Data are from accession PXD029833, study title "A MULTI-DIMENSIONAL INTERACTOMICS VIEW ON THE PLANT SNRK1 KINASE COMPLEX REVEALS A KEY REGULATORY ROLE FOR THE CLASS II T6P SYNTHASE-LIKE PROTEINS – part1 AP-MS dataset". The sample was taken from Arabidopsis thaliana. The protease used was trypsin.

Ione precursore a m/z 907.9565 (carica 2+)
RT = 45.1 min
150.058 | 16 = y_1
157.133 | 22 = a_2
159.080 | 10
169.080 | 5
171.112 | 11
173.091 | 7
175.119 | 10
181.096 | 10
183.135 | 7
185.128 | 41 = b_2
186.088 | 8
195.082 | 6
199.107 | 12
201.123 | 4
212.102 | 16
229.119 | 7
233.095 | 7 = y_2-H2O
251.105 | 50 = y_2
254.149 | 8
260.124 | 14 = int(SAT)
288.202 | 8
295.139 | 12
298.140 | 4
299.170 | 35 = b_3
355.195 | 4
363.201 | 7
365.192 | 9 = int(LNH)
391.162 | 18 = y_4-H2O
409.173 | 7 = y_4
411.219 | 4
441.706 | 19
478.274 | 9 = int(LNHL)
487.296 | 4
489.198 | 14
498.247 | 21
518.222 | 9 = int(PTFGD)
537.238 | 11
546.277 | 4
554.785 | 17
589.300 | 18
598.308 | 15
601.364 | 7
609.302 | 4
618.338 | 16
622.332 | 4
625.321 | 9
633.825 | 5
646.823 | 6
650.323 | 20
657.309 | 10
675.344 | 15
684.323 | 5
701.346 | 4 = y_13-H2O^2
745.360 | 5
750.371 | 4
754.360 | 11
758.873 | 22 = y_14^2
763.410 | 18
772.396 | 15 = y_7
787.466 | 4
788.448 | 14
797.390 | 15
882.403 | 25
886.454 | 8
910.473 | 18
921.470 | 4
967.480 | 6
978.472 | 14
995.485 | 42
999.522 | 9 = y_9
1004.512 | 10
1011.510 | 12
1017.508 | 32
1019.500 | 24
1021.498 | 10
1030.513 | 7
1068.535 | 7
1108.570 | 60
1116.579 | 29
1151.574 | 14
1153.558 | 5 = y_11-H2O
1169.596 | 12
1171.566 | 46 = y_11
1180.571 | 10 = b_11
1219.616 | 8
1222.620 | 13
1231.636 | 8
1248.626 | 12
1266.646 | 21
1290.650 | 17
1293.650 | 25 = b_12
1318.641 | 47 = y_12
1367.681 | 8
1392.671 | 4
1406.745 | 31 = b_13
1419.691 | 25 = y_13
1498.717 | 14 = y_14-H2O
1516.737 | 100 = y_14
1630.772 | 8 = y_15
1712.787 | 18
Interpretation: LANPTFGDLNHLISATM
Match probability: 99%
Runners-up: nothing close
Formula: C80H127N21O25S
Monoisotopic mass: 1813.9033 Da
Share of listed intensity explained: 40%
Order not shown by the fragments: L1-A2, G7-D8, L9-N10, S14-A15